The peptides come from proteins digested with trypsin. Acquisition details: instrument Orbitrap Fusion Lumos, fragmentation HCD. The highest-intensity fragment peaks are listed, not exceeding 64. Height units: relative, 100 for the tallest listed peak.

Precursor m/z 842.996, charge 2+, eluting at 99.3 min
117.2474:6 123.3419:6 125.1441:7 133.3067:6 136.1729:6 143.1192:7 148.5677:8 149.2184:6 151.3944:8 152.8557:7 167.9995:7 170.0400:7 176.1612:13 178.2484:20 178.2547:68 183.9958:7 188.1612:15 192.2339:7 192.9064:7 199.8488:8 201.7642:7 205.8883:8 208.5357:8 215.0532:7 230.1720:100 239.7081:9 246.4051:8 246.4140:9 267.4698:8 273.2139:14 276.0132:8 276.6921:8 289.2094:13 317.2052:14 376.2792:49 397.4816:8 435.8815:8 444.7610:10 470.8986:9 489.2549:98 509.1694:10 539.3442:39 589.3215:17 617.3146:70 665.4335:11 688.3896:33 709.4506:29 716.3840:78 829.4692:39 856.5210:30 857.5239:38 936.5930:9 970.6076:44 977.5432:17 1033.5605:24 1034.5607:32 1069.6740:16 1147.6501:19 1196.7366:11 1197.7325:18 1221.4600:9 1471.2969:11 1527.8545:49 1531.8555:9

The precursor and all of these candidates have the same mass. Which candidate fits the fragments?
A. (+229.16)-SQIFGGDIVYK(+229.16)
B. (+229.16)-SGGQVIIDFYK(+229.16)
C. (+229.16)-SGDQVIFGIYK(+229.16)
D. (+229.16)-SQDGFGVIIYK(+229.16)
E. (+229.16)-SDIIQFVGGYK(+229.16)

Candidate C.

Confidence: high, 99%
Interpreted peaks: y1 at 376.28 | y2 at 539.34 | y4 at 709.45 | y5 at 856.52 | y8 at 1196.74 | b1 at 317.21 | b3 at 489.25 | b4 at 617.31 | b5 at 716.38 | b6 at 829.47 | b8 at 1033.56 | a1 at 289.21 | a4 at 589.32 | a5 at 688.39 | cleaved tag at 230.17